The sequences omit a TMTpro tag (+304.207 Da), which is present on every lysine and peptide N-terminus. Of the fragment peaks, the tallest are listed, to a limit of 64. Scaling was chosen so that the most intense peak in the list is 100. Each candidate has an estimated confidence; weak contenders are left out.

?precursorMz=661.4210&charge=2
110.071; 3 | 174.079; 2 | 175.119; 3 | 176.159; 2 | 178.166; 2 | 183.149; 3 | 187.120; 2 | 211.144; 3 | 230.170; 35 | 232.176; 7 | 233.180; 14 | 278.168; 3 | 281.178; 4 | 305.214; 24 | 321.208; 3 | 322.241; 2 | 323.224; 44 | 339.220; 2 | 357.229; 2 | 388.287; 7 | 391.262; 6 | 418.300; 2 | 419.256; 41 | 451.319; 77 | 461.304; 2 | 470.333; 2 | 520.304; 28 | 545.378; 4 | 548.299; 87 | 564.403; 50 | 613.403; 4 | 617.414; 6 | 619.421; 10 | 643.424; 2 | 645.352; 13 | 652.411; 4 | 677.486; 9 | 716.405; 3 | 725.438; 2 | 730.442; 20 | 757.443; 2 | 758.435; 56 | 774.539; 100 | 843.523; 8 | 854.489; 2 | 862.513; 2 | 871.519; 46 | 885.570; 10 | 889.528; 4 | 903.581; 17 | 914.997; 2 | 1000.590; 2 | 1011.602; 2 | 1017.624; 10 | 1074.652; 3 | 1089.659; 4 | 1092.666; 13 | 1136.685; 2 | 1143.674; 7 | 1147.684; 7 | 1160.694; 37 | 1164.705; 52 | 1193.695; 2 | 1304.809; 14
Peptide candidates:
1. GGQ[Deamidated]PLLK 98%
Mods: deamidation on Q3 | Formula: C48[13C]14H106N10[15N]4O16 | Monoisotopic mass: 1320.8262 Da | Precursor mass error: +0.9 ppm | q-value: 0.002 | From protein: Neprilysin (Mme, Q61391) | Precursor neutral mass: 1320.827 Da | Stretches of unproven order: G1-G2
Assignments:
ion	m/z
internal PL-CO	183.149
internal PL	211.144
intact tag	305.214
a_2	391.262
b_2	419.256
y_1	451.319
a_3	520.304
b_3	548.299
y_2	564.403
b_4	645.352
parent-H2O++	652.411
y_3	677.486
a_5	730.442
b_5	758.435
y_4	774.539
a_6	843.523
b_6-NH3	854.489
b_6	871.519
y_5	903.581

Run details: This sample is of Mus musculus origin. The protease used was trypsin. Instrument | Orbitrap Fusion Lumos.